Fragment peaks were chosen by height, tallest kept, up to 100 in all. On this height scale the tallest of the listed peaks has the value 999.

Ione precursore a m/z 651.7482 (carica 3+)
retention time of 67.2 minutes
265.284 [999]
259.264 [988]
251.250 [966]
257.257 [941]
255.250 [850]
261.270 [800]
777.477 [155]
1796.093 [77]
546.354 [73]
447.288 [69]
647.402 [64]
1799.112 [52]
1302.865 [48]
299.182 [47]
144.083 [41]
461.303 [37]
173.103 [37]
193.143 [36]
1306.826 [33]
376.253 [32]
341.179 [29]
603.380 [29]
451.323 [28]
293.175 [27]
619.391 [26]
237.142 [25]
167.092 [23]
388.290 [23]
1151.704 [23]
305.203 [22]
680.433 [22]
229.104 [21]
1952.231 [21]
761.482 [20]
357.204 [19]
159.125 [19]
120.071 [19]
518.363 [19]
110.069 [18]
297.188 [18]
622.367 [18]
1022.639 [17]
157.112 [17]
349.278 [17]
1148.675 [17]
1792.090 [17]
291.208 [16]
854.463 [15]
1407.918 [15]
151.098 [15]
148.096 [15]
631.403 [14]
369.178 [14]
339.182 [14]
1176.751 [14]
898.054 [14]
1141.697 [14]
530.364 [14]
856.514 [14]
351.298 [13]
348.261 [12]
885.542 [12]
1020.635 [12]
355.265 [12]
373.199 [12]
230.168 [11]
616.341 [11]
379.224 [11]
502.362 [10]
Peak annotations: 348.261 a1; 376.253 b1; 447.288 b2; 451.323 y1; 518.363 a3; 546.354 b3; 647.402 b4; 680.433 y4; 777.477 y5; 1176.751 b6; 1306.826 y7
Likeliest peptide: (+304.21)-AAVTPK(+304.21)PSAAK(+304.21)
Confidence in the match: 90%
Elemental formula: C70[13C]21H156N16[15N]6O23
Theoretical neutral mass: 1952.2240 Da
Precursor error: -0.6 ppm
Explained intensity: 7%
Backbone bonds with an ion: 7 of 10
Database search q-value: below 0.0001

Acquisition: Source species: Cricetulus griseus. Experimental condition: run type: fraction series; strain: CHO-K1 GS; material: cells; extract: tryptic peptides, high pH reversed-phase fraction; fraction: fraction 4. The protease used was trypsin. Tandem mass spectra were obtained on timsTOF Pro.